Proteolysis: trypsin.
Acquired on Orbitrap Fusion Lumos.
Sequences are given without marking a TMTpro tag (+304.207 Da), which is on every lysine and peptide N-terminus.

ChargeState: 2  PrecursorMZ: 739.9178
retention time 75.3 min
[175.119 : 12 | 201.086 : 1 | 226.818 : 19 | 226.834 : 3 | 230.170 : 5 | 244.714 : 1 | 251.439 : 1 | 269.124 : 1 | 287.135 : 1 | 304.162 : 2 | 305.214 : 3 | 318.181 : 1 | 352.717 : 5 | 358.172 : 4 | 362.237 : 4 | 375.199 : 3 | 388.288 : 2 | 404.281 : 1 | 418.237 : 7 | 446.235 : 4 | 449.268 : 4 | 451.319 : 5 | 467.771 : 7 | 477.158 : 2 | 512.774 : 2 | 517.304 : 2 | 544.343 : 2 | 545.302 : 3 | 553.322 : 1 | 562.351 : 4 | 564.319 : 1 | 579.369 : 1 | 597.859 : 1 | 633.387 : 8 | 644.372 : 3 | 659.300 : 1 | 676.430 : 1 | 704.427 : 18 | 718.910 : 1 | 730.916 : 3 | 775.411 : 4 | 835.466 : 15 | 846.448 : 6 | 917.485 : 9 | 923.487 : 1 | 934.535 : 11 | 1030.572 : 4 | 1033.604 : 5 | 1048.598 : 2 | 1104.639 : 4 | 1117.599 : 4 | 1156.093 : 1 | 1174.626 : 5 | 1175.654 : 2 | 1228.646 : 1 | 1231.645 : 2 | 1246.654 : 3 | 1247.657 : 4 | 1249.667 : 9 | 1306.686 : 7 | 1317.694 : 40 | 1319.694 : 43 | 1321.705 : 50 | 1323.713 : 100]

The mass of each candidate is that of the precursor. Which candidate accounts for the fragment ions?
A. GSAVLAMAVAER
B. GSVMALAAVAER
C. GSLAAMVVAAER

(C)
Matching b and y ions: 10 for A, 10 for B and 20 for C.

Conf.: firm, 99%
Annotation:
ion	m/z
y1	175.12
y2-NH3	287.14
y2	304.16
intact tag	305.21
y3-NH3	358.17
b1	362.24
y3	375.20
y4	446.24
b2	449.27
b3-H2O	544.34
y5	545.30
b3	562.35
b4	633.39
y6	644.37
a5	676.43
b5	704.43
precursor-H2O(2+)	730.92
y7	775.41
b6	835.47
y8	846.45
y9	917.49
b7	934.54
y10	1030.57
b8	1033.60
b9	1104.64
y11	1117.60